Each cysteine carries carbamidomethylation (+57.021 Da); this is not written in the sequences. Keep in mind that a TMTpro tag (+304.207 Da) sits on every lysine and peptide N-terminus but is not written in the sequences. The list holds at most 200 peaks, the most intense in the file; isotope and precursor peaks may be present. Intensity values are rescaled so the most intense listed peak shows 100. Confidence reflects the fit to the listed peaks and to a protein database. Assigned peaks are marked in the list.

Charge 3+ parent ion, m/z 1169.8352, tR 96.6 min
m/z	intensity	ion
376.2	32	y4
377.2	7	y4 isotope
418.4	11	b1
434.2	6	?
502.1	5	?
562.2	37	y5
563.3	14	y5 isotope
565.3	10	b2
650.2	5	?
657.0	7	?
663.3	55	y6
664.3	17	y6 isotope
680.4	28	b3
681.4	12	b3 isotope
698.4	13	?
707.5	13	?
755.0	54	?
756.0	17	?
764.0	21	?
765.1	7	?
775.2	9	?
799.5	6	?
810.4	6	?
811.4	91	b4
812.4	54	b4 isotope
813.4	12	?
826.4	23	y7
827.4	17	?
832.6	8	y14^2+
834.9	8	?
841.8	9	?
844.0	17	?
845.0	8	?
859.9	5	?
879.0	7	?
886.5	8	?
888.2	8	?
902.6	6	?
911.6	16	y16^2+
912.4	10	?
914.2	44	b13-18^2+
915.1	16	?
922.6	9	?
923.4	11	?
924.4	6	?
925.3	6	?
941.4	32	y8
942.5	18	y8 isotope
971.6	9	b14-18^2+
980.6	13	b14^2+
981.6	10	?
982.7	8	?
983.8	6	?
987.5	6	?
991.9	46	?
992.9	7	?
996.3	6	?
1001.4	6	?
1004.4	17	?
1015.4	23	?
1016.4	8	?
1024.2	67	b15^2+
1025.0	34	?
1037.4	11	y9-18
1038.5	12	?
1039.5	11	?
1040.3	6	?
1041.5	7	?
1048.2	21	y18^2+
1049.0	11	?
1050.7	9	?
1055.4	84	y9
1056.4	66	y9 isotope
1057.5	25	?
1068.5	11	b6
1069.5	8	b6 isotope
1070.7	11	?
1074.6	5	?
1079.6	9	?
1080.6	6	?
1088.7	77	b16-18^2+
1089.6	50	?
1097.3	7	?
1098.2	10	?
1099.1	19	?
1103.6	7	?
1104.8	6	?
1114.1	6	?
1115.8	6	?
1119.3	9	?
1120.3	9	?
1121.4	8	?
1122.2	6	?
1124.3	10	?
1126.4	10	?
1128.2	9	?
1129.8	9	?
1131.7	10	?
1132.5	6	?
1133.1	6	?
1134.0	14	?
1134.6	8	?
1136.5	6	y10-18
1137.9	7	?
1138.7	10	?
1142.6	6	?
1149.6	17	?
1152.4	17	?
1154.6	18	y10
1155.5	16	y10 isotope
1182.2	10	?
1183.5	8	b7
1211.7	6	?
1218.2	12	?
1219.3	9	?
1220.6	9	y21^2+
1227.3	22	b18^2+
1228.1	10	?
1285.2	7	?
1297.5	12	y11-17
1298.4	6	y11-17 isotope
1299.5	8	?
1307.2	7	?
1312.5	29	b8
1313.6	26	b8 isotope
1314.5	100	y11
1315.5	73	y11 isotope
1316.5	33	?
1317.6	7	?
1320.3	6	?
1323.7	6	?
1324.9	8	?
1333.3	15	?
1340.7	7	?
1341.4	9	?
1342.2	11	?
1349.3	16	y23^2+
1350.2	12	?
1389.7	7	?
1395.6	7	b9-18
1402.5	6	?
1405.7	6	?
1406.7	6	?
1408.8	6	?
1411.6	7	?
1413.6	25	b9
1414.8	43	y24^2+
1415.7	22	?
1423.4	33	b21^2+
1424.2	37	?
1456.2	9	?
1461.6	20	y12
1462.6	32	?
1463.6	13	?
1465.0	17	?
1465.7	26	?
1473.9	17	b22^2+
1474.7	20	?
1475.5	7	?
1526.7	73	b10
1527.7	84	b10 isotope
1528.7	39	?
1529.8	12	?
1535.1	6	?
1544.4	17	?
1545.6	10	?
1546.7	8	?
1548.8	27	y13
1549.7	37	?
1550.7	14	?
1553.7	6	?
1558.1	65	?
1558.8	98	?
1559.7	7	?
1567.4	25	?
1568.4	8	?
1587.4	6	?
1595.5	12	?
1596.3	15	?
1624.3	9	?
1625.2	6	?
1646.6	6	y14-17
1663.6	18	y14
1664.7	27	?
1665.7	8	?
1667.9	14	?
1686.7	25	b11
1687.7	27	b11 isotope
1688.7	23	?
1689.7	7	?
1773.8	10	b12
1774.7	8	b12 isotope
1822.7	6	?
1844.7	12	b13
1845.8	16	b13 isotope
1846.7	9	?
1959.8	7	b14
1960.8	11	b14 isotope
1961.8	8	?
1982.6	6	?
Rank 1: LFDMPCDETLCSADSFCVNDYTWGGSR (almost certain)
Monoisotopic mass: 3506.4848 Da
Matched intensity: 48%
Bonds covered: 22 of 26
Protein match: Pikachurin (EGFLAM, Q63HQ2)
Position in protein: 342-368
Neutral mass: 3506.484 Da
Stretches of unproven order: P5-C6, G24-R27

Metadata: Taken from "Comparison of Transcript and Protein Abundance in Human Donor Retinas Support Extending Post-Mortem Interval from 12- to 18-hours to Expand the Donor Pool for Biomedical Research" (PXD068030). Source organism: Homo sapiens. Sample details: material: retina (macular punch inferior to fovea); mixed in multiplex: post-mortem interval 12 h and 18 h, 7 donors; fraction: high pH fraction 26% acetonitrile. Enzymatic digestion was performed using trypsin. Fragment spectra were generated by CID and measured on Orbitrap Eclipse. Fragments were measured at unit resolution, so match them within 0.5 m/z.